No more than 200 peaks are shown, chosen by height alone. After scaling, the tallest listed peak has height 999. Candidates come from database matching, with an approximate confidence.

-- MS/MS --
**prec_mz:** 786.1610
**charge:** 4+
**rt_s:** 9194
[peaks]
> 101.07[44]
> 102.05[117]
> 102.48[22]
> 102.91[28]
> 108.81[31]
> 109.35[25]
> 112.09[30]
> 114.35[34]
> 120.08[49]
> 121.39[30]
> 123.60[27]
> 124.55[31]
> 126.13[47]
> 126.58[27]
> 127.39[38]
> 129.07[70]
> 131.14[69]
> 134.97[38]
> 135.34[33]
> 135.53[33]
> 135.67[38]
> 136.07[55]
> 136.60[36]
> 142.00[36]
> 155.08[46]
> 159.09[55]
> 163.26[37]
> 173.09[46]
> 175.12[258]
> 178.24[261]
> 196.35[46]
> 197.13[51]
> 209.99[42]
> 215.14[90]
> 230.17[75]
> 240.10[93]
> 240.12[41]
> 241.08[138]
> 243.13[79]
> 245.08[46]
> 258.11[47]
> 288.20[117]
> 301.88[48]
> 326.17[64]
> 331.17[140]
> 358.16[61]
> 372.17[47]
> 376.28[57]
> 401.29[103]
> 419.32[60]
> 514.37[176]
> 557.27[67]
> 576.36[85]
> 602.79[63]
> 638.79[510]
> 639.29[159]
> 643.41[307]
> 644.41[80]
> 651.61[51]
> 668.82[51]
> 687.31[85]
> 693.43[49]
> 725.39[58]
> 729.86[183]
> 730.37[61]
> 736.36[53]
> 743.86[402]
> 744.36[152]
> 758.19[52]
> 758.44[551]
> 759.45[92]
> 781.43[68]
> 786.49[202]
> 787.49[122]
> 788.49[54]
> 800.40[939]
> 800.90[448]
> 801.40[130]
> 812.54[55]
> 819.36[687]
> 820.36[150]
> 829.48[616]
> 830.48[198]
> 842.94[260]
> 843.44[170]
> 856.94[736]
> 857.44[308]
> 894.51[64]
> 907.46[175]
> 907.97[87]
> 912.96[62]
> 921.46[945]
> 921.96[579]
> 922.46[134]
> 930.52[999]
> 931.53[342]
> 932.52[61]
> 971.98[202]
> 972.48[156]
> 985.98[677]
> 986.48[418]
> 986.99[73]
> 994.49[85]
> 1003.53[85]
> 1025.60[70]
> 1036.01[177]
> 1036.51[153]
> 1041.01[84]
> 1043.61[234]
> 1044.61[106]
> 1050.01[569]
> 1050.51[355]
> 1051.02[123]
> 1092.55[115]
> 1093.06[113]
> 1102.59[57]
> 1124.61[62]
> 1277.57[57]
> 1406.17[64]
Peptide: SSRPEFDWRDPLLLEEQLTADEILIR [99%]
PTMs: none
Chemical formula: C140H221N37O45
Bond coverage: 19 of 25
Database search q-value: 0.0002
Protein: Glutaryl-CoA dehydrogenase, mitochondrial (GCDH, A0ABI8ARR6)
Protein's organism: Felis catus
Measured neutral mass: 3140.615 Da
Residues the ladder does not order: S1-R3, P4-E5, F6-D7, W8-D10
Marked peaks: 175.12 -> y1; 288.20 -> y2; 401.29 -> y3; 514.37 -> y4; 643.41 -> y5; 758.44 -> y6; 829.48 -> y7; 930.52 -> y8; 1043.61 -> y9; 331.17 -> b3; 557.27 -> b5; 819.36 -> b7; 638.79 -> b10^2+; 687.31 -> b11^2+; 743.86 -> b12^2+; 800.40 -> b13^2+; 856.94 -> b14^2+; 921.46 -> b15^2+; 985.98 -> b16^2+; 1050.01 -> b17^2+; 1025.60 -> y9-H2O; 1041.01 -> b17-H2O^2+; 155.08 -> internal-TA-H2O; 173.09 -> internal-TA; 197.13 -> internal-LT-H2O; 215.14 -> internal-LT; 240.10 -> internal-EQ-H2O; 243.13 -> internal-LE; 245.08 -> internal-DE; 258.11 -> internal-EQ; 326.17 -> internal-DPL; 358.16 -> internal-DEI; 372.17 -> internal-LEE; 101.07 -> immonium Q; 102.05 -> immonium E; 112.09 -> immonium R-NH3; 120.08 -> immonium F; 159.09 -> immonium W; 126.13 -> reporter ion; 131.14 -> reporter ion; 639.29 -> b10^2+ isotope; 644.41 -> y5 isotope; 744.36 -> b12^2+ isotope; 759.45 -> y6 isotope; 800.90 -> b13^2+ isotope; 801.40 -> b13^2+ 2nd isotope; 820.36 -> b7 isotope; 830.48 -> y7 isotope; 857.44 -> b14^2+ isotope; 921.96 -> b15^2+ isotope; 922.46 -> b15^2+ 2nd isotope; 931.53 -> y8 isotope; 986.48 -> b16^2+ isotope; 986.99 -> b16^2+ 2nd isotope; 1044.61 -> y9 isotope; 1050.51 -> b17^2+ isotope; 1051.02 -> b17^2+ 2nd isotope

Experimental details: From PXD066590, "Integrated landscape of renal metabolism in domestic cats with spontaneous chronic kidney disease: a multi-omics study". The sample material stems from Felis catus. Sample details: material: kidney cortex. The sample was digested using trypsin. MS instrument: Orbitrap Fusion Lumos.